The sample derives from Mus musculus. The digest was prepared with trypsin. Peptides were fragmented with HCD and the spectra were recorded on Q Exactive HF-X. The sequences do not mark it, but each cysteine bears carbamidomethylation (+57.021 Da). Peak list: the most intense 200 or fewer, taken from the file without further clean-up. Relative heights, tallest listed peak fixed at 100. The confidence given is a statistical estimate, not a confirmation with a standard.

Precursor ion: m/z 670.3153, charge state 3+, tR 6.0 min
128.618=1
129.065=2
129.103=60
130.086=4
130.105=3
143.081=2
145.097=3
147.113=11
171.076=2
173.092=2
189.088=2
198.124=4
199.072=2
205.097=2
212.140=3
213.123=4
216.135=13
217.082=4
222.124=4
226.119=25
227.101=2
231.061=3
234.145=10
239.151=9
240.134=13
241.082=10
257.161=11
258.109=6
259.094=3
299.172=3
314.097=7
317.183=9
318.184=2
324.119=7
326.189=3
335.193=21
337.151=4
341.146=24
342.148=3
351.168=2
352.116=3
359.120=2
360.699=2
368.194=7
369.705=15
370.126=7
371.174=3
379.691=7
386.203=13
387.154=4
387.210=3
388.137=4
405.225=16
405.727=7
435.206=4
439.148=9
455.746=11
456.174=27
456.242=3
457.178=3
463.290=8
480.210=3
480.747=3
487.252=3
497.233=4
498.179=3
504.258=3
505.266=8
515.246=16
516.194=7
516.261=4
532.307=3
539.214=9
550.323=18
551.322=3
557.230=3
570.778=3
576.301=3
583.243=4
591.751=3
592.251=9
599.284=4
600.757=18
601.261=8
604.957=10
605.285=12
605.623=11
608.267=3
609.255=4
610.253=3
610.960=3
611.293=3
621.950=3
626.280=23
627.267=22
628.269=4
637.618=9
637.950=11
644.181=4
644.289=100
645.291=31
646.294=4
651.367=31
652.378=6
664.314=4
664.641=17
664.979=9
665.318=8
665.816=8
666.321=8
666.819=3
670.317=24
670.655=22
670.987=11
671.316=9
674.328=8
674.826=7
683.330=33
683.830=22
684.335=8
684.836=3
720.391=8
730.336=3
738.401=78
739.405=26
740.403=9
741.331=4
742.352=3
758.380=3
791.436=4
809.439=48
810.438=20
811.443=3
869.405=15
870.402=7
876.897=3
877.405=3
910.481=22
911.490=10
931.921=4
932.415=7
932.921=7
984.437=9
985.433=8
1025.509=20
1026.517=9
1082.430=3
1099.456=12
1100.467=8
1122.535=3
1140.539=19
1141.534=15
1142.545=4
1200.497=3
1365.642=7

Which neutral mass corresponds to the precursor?
2007.924 Da, which is the difference m/z − 1.00728 multiplied by 3.

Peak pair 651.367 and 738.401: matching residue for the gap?
The residue mass of serine (S) is 87.032, which matches the gap of 87.034.

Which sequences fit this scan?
{"KQEEEPQDDTASTSKTSK": "99%"}

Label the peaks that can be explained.
129.103: y1-H2O+
130.086: y1-NH3+
130.105: y1-H2O+ isotope
145.097: internal TA-CO
147.113: y1+
171.076: internal ST-H2O
173.092: internal TA
189.088: internal ST
198.124: internal PQ-CO
199.072: internal DT-H2O
216.135: y2-H2O+
217.082: internal DT
226.119: internal PQ
231.061: internal DD
234.145: y2+
239.151: b2-H2O+
240.134: b2-NH3+
241.082: internal EE-H2O
257.161: b2+
258.109: internal QE
259.094: internal EE
317.183: y3-H2O+
318.184: y3-H2O+ isotope
326.189: y6++
335.193: y3+
341.146: internal PQD
342.148: internal PQD isotope
359.120: internal QDD
360.699: y7-H2O++
368.194: b3-H2O+
369.705: y7++
370.126: internal EEE-H2O
371.174: b6++
386.203: b3+
387.154: internal QEE
387.210: b3+ isotope
388.137: internal EEE
405.225: y8++
405.727: y8++ isotope
435.206: b7++
455.746: y9++
456.174: internal PQDD
457.178: internal PQDD isotope
463.290: y4+
487.252: a4+
497.233: b4-H2O+
504.258: y10-H2O++
515.246: b4+
516.194: internal QEEE
532.307: y5-H2O+
550.323: y5+
551.322: y5+ isotope
570.778: y11++
591.751: b10-H2O++
592.251: b10-NH3++
600.757: b10++
601.261: b10++ isotope
626.280: b5-H2O+
627.267: b5-NH3+
628.269: b5-NH3+ isotope
644.289: b5+
645.291: b5+ isotope
646.294: b5+ 2nd isotope
651.367: y6+
664.314: p-H2O+++
664.641: p-NH3+++
664.979: p-NH3+++ isotope
665.318: p-NH3+++ 2nd isotope
670.317: p+++
670.655: p+++ isotope
670.987: p+++ 2nd isotope
671.316: p+++ 3rd isotope
674.328: y13-H2O++
674.826: y13-H2O++ isotope
683.330: y13++
683.830: y13++ isotope
684.335: y13++ 2nd isotope
684.836: y13++ 3rd isotope
720.391: y7-H2O+
738.401: y7+
739.405: y7+ isotope
740.403: y7+ 2nd isotope
741.331: b6+
791.436: y8-H2O+
809.439: y8+
810.438: y8+ isotope
811.443: y8+ 2nd isotope
869.405: b7+
870.402: b7+ isotope
876.897: y16++
877.405: y16++ isotope
910.481: y9+
911.490: y9+ isotope
931.921: b17++
932.415: y17-NH3++
932.921: y17-NH3++ isotope
984.437: b8+
985.433: b8+ isotope
1025.509: y10+
1026.517: y10+ isotope
1082.430: b9-NH3+
1099.456: b9+
1100.467: b9+ isotope
1122.535: y11-H2O+
1140.539: y11+
1141.534: y11+ isotope
1142.545: y11+ 2nd isotope
1200.497: b10+
1365.642: y13+

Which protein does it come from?
Nucleolar RNA helicase 2 (Ddx21, Q9JIK5), residues 78 to 95.

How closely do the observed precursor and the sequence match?
Since the calculated m/z is 670.3150, the error works out to +0.4 ppm.

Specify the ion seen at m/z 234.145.
The signal at m/z 234.145 corresponds to y2+, namely the last 2 residues (SK), charge 1+.

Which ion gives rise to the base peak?
m/z 644.289 is b5+: the first 5 residues (KQEEE), charge 1+.